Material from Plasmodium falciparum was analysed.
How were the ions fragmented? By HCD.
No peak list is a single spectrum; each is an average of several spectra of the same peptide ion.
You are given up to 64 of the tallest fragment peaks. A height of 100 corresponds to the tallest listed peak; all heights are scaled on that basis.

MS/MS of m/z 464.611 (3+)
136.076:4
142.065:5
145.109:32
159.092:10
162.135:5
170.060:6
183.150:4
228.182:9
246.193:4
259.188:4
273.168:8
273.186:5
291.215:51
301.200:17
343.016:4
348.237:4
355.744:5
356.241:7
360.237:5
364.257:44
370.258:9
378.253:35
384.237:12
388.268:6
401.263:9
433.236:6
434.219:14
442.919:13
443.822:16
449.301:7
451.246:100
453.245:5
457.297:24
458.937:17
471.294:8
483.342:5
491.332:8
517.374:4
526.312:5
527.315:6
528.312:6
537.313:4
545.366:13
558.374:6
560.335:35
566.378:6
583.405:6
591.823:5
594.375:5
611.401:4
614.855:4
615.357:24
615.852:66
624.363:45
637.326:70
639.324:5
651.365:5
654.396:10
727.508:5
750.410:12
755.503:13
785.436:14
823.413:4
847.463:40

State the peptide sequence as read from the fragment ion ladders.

Precursor m/z 464.611, charge 3+, neutral mass 1390.811 Da.

The y series goes from the C-terminus, and its starting value is water plus a proton (19.018):
y1 291.215: +272.197 = K(+144.10)
y? 451.246: +160.031 = tentatively C + G, order unknown
y? 637.326: +186.080 = W
y? 750.410: +113.084 = L/I
y? 847.463: +97.053 = P
From: last y ion; to: whole peptide (MH+); difference: 544.36 = tentatively K(+144.10) + Q, after taking off the terminal +144.10, order unknown

Take a proton (1.007) as the start and read the b series from the N-terminus:
b1 273.168: +272.161 = Q with the terminal +144.10
b2 545.366: +272.198 = K(+144.10)
b4 755.503: +210.137 = tentatively L/I + P, order unknown
Difference between MH+ less water and the last b ion: 618.30 = an unresolved gap

The steps fix [+144.1021]-QK[+144.1021]PLW<160.031>K[+144.1021], where a mass stands for residues that they leave open. Mass does not tell L from I, so L stands for either.

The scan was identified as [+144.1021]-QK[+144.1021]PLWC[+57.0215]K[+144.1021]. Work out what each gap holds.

Gap 160.031 -> C[+57.0215] (160.031)
Its calculated mass is 1390.812 Da, and the precursor gives 1390.811.

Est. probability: 99%
Identified fragments: y1 = 291.215, y2 = 451.246, y3 = 637.326, y4 = 750.410, y5 = 847.463, y6^2+ = 560.335, b1 = 273.168, b2 = 545.366, b2^2+ = 273.186, b4 = 755.503, b4^2+ = 378.253, b5^2+ = 471.294, y2-H2O = 433.236, y2-NH3 = 434.219, a2 = 517.374, a4 = 727.508, precursor-NH3^3+ = 458.937, int K[+144.1021]P = 370.258, int K[+144.1021]PL = 483.342, immonium W = 159.092, intact tag = 145.109